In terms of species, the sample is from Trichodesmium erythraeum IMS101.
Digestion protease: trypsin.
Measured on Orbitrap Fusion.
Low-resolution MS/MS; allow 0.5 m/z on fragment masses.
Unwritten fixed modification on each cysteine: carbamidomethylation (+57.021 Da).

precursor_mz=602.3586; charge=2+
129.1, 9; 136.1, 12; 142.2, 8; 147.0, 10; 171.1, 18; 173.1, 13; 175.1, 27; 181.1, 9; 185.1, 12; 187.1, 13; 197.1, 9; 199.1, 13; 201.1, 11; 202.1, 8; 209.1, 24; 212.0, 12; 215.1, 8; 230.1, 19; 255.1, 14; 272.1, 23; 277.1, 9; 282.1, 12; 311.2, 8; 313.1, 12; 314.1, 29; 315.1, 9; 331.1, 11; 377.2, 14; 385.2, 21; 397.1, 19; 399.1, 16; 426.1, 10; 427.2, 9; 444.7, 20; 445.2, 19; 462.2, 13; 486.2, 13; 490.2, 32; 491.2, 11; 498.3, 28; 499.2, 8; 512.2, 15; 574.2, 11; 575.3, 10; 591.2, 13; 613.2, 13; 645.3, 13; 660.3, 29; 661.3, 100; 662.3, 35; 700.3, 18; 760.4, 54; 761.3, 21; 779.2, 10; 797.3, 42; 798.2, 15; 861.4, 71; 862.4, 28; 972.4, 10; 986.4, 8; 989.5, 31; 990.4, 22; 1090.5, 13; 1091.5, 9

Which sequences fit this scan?
ITQTVYILPR
Match confidence: 99%

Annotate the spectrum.
661.3: y5; 861.4: y7; 760.4: y6; 662.3: y5 isotope; 989.5: y8; 862.4: y7 isotope; 498.3: y4; 175.1: y1; 272.1: y2; 990.4: y8 isotope; 761.3: y6 isotope; 385.2: y3; 255.1: y2-NH3; 187.1: a2; 1090.5: y9; 136.1: immonium Y; 331.1: y5++; 426.1: b4-H2O; 1091.5: y9 isotope; 197.1: b2-H2O; 215.1: b2; 499.2: y4 isotope

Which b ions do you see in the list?
b2.